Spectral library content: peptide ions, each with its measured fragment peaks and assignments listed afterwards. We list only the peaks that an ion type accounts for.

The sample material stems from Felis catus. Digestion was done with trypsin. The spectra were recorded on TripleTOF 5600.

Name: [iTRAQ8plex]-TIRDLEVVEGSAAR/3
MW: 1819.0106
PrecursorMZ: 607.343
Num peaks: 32
112.0860 7 Imm-R-NH3
158.0910 15 y1-NH3+
159.1030 5 y3++
175.1176 48 y1+
246.1530 6 y2+
300.1649 7 y3-NH3+
404.2271 5 y4+
406.2565 14 b1+
444.2177 5 y5-NH3+
461.2463 55 y5+
519.3405 10 b2+
590.2904 45 y6+
658.4210 6 b3-NH3+
689.3568 43 y7+
773.4385 28 b4-NH3+
788.4295 38 y8+
790.4722 22 b4+
886.5243 7 b5-NH3+
899.4647 5 y9-H2O+
917.4738 16 y9+
1004.6011 11 a6+
1015.5844 7 b6-NH3+
1030.5458 12 y10+
1032.5999 72 b6+
1103.6670 5 a7+
1131.6719 23 b7+
1145.5929 9 y11+
1230.7371 16 b8+
1359.7720 13 b9+
1416.7955 11 b10+
1485.8203 9 b11-H2O+
1820.0199 100 prec+
Match confidence: very strong, 99%